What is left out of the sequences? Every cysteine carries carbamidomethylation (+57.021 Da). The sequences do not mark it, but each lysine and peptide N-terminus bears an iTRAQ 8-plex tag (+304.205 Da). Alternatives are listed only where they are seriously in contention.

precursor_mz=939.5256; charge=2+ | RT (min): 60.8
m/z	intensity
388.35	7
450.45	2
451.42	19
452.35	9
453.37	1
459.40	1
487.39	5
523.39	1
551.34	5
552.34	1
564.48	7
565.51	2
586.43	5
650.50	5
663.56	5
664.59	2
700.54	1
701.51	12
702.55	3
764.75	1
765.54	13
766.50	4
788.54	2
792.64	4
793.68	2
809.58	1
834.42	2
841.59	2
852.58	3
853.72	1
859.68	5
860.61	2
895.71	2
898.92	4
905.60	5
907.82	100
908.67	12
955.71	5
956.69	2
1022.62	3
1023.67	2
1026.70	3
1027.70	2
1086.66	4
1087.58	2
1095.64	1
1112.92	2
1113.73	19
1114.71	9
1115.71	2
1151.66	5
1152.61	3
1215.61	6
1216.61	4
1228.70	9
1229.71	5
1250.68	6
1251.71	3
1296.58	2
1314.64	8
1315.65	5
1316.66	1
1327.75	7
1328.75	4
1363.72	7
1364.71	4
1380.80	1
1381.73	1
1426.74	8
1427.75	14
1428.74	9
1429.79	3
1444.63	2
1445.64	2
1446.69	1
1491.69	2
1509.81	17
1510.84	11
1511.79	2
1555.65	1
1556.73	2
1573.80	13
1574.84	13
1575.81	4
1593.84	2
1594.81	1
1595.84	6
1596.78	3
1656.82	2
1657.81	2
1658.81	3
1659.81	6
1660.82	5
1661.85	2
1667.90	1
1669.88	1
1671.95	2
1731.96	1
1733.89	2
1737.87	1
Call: M(ox)VVDSAYEVIK
Confidence: 0.99
Other contenders: n/a
PTMs: oxidation on M1
Molecular formula: C70[13C]14H140N18[15N]2O25S
Precursor error: -3.4 ppm
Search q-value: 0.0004
Residues whose order the peaks leave open: none
What each peak is: y1 at 451.42, y2 at 564.48, y3 at 663.56, y4 at 792.64, y5 at 955.71, y6 at 1026.70, y7 at 1113.73, y8 at 1228.70, y9 at 1327.75, y10 at 1426.74, b2 at 551.34, b3 at 650.50, b4 at 765.54, b5 at 852.58, b7 at 1086.66, b8 at 1215.61, b9 at 1314.64, b10 at 1427.75, b6-18 at 905.60, b2 13C at 552.34, y2 13C at 565.51, y3 13C at 664.59, b4 13C at 766.50, y4 13C at 793.68, b5 13C at 853.72, y5 13C at 956.69, y6 13C at 1027.70, b7 13C at 1087.58, y7 13C at 1114.71, b8 13C at 1216.61, y8 13C at 1229.71, b9 13C at 1315.65, y9 13C at 1328.75, b10 13C at 1428.74

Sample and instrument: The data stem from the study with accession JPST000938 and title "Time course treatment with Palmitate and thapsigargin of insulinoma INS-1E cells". Species: Rattus rattus. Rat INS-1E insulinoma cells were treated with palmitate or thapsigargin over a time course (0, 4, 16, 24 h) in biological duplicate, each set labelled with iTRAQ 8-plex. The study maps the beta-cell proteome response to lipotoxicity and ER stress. Experimental condition: material: INS-1E insulinoma cells; strain: INS-1E. Enzyme used for proteolysis: trypsin. Peptides were fragmented with CID and the spectra were recorded on LTQ Orbitrap Velos. Expect fragment mass errors of up to 0.5 m/z.